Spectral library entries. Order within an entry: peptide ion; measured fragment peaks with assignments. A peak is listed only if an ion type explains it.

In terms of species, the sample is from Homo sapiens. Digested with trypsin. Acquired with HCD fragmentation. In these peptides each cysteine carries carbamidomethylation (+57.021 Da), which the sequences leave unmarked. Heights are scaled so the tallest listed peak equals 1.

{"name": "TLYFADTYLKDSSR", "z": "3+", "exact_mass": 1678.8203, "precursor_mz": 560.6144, "msms": [[120.081, 0.33, "imm F"], [136.076, 0.66, "imm Y"], [175.119, 0.13, "y1"], [187.145, 1.00, "a2"], [191.117, 0.05, "internal FA-CO"], [215.139, 0.17, "b2"], [219.113, 0.05, "internal FA"], [283.145, 0.28, "internal YF-CO"], [311.139, 0.12, "internal YF"], [334.141, 0.04, "internal FAD"], [349.184, 0.15, "y3"], [464.211, 0.09, "y4"], [485.254, 0.07, "y8++"], [542.768, 0.04, "y9++"], [578.286, 0.11, "y10++"], [592.305, 0.15, "y5"], [651.822, 0.09, "y11++"], [705.390, 0.13, "y6"], [733.354, 0.04, "y12++"], [868.452, 0.08, "y7"], [969.502, 0.08, "y8"], [1084.530, 0.09, "y9"], [1155.565, 0.11, "y10"]]}
Probability correct: 99%